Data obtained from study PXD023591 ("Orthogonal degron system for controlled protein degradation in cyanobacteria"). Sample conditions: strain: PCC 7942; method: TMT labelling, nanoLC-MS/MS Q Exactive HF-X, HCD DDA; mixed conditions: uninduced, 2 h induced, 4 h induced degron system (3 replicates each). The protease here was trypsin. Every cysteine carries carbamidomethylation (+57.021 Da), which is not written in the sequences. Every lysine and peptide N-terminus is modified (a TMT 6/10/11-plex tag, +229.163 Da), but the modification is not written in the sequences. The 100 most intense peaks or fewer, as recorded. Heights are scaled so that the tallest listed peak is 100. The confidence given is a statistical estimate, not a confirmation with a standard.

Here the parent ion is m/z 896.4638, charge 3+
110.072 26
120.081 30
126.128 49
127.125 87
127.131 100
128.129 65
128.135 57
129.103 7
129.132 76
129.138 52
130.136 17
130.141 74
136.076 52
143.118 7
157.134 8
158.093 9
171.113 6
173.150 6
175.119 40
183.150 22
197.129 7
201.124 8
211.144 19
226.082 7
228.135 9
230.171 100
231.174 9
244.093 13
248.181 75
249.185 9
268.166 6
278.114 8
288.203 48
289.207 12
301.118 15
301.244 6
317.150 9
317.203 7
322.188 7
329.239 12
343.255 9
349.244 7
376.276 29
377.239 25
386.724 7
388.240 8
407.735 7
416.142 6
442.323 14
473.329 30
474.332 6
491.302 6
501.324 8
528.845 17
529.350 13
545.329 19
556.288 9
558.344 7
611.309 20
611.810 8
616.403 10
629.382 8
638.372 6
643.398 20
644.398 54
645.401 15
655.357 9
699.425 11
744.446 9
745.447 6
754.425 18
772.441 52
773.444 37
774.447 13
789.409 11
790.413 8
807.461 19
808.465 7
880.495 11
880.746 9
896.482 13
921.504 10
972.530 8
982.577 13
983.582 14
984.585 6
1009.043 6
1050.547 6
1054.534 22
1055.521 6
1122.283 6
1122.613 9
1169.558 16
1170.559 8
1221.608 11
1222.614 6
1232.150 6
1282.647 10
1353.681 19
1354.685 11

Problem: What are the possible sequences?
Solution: FPAVYNENGIALDGQDVVAYFR - 99%

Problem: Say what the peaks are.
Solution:
175.119 → y1+ +R
322.188 → y2+ +F
556.288 → y4+ +AY
655.357 → y5+ +V
754.425 → y6+ +V
1054.534 → y9+ +GQD
1169.558 → y10+ +D
1282.647 → y11+ +L
1353.681 → y12+ +A
377.239 → b1+ +F
545.329 → b3+ +PA
644.398 → b4+ +V
807.461 → b5+ +Y
921.504 → b6+ +N
1050.547 → b7+ +E
1221.608 → b9+ +NG
158.093 → y1-NH3+
349.244 → a1+
616.403 → a4+
268.166 → internal PAV
416.142 → internal DGQD
120.081 → imm(F)
136.076 → imm(Y)
230.171 → cleaved tag
126.128 → reporter ion
127.125 → reporter ion
127.131 → reporter ion
128.129 → reporter ion
128.135 → reporter ion
129.132 → reporter ion
129.138 → reporter ion
130.136 → reporter ion
130.141 → reporter ion
231.174 → cleaved tag iso1
645.401 → b4+ iso1
808.465 → b5+ iso1
1170.559 → y10+ iso1
1222.614 → b9+ iso1
1354.685 → y12+ iso1

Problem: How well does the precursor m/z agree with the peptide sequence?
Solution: That is an error of +3.8 ppm, since the calculated m/z is 896.4604.